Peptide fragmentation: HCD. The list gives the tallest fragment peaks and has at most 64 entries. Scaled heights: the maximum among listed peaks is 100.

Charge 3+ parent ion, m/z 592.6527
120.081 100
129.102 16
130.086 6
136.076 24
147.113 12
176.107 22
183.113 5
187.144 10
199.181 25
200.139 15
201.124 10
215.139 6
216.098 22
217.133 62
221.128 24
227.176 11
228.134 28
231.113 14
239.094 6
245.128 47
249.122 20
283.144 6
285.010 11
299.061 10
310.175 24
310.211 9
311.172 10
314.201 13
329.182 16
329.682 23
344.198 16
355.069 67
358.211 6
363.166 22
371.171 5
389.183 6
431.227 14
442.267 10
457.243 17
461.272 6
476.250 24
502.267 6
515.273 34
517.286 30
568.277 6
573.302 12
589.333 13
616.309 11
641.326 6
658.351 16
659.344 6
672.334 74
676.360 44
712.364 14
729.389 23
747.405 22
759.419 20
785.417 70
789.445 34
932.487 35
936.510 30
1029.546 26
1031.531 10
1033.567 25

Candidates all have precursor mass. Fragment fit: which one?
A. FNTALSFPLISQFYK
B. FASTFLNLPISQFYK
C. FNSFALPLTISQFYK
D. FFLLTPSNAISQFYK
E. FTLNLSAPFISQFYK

E, sequence FTLNLSAPFISQFYK. Matched b and y fragment ions: 6 for A, 5 for B, 5 for C, 5 for D and 13 for E.

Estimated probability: 99%
Peak assignments:
m/z 120.081: imm F
m/z 129.102: y_1-H2O
m/z 130.086: y_1-NH3
m/z 136.076: imm Y
m/z 147.113: y_1
m/z 183.113: LS-H2O internal
m/z 187.144: TL-CO internal
m/z 200.139: LN-CO internal
m/z 201.124: LS internal
m/z 215.139: TL internal
m/z 216.098: SQ internal
m/z 217.133: PF-CO internal
m/z 221.128: a_2
m/z 228.134: LN internal
m/z 231.113: b_2-H2O
m/z 245.128: PF internal
m/z 249.122: b_2
m/z 310.175: y_2
m/z 311.172: TLN-H2O internal
m/z 329.182: TLN internal
m/z 344.198: b_3-H2O
m/z 358.211: PFI internal
m/z 363.166: SQF internal
m/z 442.267: TLNL internal
m/z 457.243: y_3
m/z 476.250: b_4
m/z 515.273: y_8²⁺
m/z 568.277: y_4-NH3
m/z 573.302: PFISQ internal
m/z 589.333: b_5
m/z 658.351: b_6-H2O
m/z 659.344: b_6-NH3
m/z 672.334: y_5
m/z 676.360: b_6
m/z 729.389: b_7-H2O
m/z 747.405: b_7
m/z 785.417: y_6
m/z 932.487: y_7
m/z 1029.546: y_8